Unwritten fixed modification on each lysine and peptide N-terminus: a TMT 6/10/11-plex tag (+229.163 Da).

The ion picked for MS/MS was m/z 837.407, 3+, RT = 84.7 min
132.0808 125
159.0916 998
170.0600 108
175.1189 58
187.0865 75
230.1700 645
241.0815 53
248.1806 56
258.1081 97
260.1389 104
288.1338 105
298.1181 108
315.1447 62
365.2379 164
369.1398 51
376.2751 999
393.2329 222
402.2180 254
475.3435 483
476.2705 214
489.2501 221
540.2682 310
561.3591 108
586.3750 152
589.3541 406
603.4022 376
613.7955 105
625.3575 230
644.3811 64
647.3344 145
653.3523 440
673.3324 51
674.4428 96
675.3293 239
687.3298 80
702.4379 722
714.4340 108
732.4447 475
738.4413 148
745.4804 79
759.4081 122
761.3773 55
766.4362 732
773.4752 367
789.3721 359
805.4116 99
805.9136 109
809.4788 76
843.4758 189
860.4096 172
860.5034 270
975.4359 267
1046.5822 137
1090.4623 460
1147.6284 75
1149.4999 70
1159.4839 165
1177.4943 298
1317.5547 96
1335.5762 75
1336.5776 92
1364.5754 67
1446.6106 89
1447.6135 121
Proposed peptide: GDSWNADDSWTWQEQVK
Match confidence: very high, 99%
Mods: only the fixed ones
Chemical formula: C106[13C]8H162N26[15N]2O36
Matched intensity: 58%
Bonds covered: 15 of 16
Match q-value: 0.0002
Residues the ladder does not order: G1-D2
Interpreted peaks:
m/z 376.2751: y1
m/z 159.0916: immonium W
m/z 230.1700: cleaved tag
m/z 475.3435: y2
m/z 732.4447: y4
m/z 1090.4623: b8
m/z 603.4022: y3
m/z 789.3721: b5
m/z 1177.4943: b9
m/z 860.5034: y5
m/z 975.4359: b7
m/z 402.2180: b2
m/z 675.3293: b4
m/z 489.2501: b3
m/z 843.4758: y5-17
m/z 860.4096: b6
m/z 1159.4839: b9-18
m/z 586.3750: y3-17
m/z 647.3344: a4
m/z 1046.5822: y6
m/z 1447.6135: b11-18 isotope
m/z 714.4340: y4-18
m/z 288.1338: WT internal
m/z 260.1389: WT-28 internal
m/z 258.1081: QE internal
m/z 1446.6106: b11-18
m/z 1147.6284: y7
m/z 1149.4999: a9
m/z 315.1447: WQ internal
m/z 761.3773: a5

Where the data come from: This one is from Drosophila melanogaster. Conditions of this sample: run type: fraction series; strain: w1118; material: thorax (skeletal muscle), male; mixed conditions: age 1 week and 8 weeks; fraction: 9. The digesting enzyme was trypsin. Setup: Orbitrap Fusion, HCD.